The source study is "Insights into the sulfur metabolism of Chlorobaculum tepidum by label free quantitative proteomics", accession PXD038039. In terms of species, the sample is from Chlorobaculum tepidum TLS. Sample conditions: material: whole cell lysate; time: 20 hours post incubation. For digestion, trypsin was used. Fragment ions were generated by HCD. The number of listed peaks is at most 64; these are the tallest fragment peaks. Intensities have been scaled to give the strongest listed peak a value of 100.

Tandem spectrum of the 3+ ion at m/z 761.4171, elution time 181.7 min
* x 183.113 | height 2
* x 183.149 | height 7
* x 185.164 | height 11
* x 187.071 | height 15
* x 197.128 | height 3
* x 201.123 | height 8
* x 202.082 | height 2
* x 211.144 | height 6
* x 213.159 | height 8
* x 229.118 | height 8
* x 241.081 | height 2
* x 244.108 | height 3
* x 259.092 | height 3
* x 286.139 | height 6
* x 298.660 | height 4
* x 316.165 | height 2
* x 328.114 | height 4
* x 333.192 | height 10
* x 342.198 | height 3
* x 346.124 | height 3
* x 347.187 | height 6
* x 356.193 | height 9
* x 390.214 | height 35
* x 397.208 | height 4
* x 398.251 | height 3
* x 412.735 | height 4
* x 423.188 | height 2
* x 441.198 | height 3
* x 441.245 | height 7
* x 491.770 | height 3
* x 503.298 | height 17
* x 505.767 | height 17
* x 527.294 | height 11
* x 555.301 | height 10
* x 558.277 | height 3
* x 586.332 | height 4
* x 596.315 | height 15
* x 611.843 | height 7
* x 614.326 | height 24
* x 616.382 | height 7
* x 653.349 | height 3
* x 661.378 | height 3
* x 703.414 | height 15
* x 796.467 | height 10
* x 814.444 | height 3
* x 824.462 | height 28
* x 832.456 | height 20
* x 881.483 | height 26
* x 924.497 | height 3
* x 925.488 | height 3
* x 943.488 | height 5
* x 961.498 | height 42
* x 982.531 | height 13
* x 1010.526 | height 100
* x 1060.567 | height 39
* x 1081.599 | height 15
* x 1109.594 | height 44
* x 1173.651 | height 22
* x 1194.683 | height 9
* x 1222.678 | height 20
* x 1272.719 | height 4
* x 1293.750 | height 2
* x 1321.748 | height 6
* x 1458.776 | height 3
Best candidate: RGLAESPIGEVLVEESLIGWK
Certainty: 0.99
PTMs: none
Error: -1.0 ppm
Share of listed intensity explained: 96%
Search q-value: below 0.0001
From protein: Carbamoyl-phosphate synthase, medium subunit (carB1, Q8KBW0)
Residues: 194-214
Organism: Chlorobaculum tepidum
Stretches of unproven order: R1-A4, W20-K21
Assigned peaks:
* x 183.113 | height 2 | ion int(SL-H2O)
* x 183.149 | height 7 | ion int(PI-CO)
* x 185.164 | height 11 | ion int(VL-CO)
* x 187.071 | height 15 | ion int(GE)
* x 197.128 | height 3 | ion ?
* x 201.123 | height 8 | ion int(SL)
* x 202.082 | height 2 | ion ?
* x 211.144 | height 6 | ion int(PI)
* x 213.159 | height 8 | ion int(VL)
* x 229.118 | height 8 | ion int(EV)
* x 241.081 | height 2 | ion int(EE-H2O)
* x 244.108 | height 3 | ion int(GW)
* x 259.092 | height 3 | ion int(EE)
* x 286.139 | height 6 | ion int(GEV)
* x 298.660 | height 4 | ion b6-H2O++
* x 316.165 | height 2 | ion y2-NH3
* x 328.114 | height 4 | ion int(EES-H2O)
* x 333.192 | height 10 | ion y2
* x 342.198 | height 3 | ion ?
* x 346.124 | height 3 | ion int(EES)
* x 347.187 | height 6 | ion b7-H2O++
* x 356.193 | height 9 | ion b7++
* x 390.214 | height 35 | ion y3
* x 397.208 | height 4 | ion int(PIGE)
* x 398.251 | height 3 | ion b4
* x 412.735 | height 4 | ion b8++
* x 423.188 | height 2 | ion ?
* x 441.198 | height 3 | ion ?
* x 441.245 | height 7 | ion b9++
* x 491.770 | height 3 | ion ?
* x 503.298 | height 17 | ion y4
* x 505.767 | height 17 | ion b10++
* x 527.294 | height 11 | ion b5
* x 555.301 | height 10 | ion b11++
* x 558.277 | height 3 | ion ?
* x 586.332 | height 4 | ion a6
* x 596.315 | height 15 | ion b6-H2O
* x 611.843 | height 7 | ion b12++
* x 614.326 | height 24 | ion b6
* x 616.382 | height 7 | ion y5
* x 653.349 | height 3 | ion ?
* x 661.378 | height 3 | ion b13++
* x 703.414 | height 15 | ion y6
* x 796.467 | height 10 | ion a8
* x 814.444 | height 3 | ion y7-H2O
* x 824.462 | height 28 | ion b8
* x 832.456 | height 20 | ion y7
* x 881.483 | height 26 | ion b9
* x 924.497 | height 3 | ion ?
* x 925.488 | height 3 | ion ?
* x 943.488 | height 5 | ion y8-H2O
* x 961.498 | height 42 | ion y8
* x 982.531 | height 13 | ion a10
* x 1010.526 | height 100 | ion b10
* x 1060.567 | height 39 | ion y9
* x 1081.599 | height 15 | ion a11
* x 1109.594 | height 44 | ion b11
* x 1173.651 | height 22 | ion y10
* x 1194.683 | height 9 | ion a12
* x 1222.678 | height 20 | ion b12
* x 1272.719 | height 4 | ion y11
* x 1293.750 | height 2 | ion a13
* x 1321.748 | height 6 | ion b13
* x 1458.776 | height 3 | ion y13